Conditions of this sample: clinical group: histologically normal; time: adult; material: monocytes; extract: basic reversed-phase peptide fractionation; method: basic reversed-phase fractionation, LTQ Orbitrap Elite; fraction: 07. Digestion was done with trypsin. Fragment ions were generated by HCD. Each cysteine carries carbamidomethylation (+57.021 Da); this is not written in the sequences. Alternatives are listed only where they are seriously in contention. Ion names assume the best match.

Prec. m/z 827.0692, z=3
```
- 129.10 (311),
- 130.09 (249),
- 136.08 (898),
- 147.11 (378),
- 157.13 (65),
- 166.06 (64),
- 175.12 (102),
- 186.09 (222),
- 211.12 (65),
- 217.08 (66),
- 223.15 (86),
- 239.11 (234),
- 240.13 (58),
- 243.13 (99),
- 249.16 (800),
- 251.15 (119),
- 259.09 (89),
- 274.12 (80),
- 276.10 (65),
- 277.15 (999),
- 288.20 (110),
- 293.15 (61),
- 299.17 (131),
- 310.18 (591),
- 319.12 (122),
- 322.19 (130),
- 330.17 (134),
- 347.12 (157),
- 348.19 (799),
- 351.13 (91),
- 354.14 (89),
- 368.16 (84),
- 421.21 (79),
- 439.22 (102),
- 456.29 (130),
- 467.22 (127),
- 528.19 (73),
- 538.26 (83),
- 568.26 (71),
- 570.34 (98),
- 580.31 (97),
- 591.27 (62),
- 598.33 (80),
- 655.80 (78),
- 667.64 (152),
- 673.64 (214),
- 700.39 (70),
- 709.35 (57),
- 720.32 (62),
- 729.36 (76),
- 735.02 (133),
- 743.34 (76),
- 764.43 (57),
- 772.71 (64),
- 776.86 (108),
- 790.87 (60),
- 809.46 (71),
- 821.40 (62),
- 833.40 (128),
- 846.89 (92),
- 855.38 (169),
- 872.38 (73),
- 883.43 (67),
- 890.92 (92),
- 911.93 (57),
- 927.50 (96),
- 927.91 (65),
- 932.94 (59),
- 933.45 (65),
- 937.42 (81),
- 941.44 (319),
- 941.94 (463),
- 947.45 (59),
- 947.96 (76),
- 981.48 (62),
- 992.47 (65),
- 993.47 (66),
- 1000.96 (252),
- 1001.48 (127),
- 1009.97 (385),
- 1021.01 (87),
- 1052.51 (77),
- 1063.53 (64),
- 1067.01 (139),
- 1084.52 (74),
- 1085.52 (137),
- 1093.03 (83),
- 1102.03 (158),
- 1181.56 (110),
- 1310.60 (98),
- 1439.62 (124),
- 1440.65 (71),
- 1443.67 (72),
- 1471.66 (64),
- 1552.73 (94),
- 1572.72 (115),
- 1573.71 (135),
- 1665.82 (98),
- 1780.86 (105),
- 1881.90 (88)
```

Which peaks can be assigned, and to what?
129.10  y_1-18
130.09  y_1-17
136.08  imm. Y
147.11  y_1
211.12  internal HT-28
217.08  internal TD
223.15  internal LH-28
239.11  internal HT
243.13  internal LE
249.16  a_2
251.15  internal LH
259.09  internal EE
277.15  b_2
293.15  y_2-17
310.18  y_2
330.17  internal TDL
348.19  b_3
354.14  internal HTD
421.21  y_3-18
439.22  y_3
467.22  internal LHTD
568.26  y_4
570.34  a_5
591.27  y_9^2+
598.33  b_5
655.80  y_10^2+
720.32  y_11^2+
735.02  y_18^3+
772.71  y_19^3+
776.86  y_12^2+
821.40  p-17^3+
833.40  y_13^2+
883.43  b_15-17^2+
890.92  y_14^2+
927.50  b_8
932.94  y_15-17^2+
941.44  y_15^2+
941.94  y_15^2+ M+1
947.96  b_16-17^2+
981.48  y_7
1000.96  y_16-18^2+
1009.97  y_16^2+
1021.01  b_17^2+
1052.51  y_8
1085.52  b_18^2+
1093.03  y_18-18^2+
1102.03  y_18^2+
1181.56  y_9
1310.60  y_10
1439.62  y_11
1552.73  y_12
1665.82  y_13
1780.86  y_14
1881.90  y_15

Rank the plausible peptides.
YLALHTDLLEEEARQEEEYK
How sure: 99%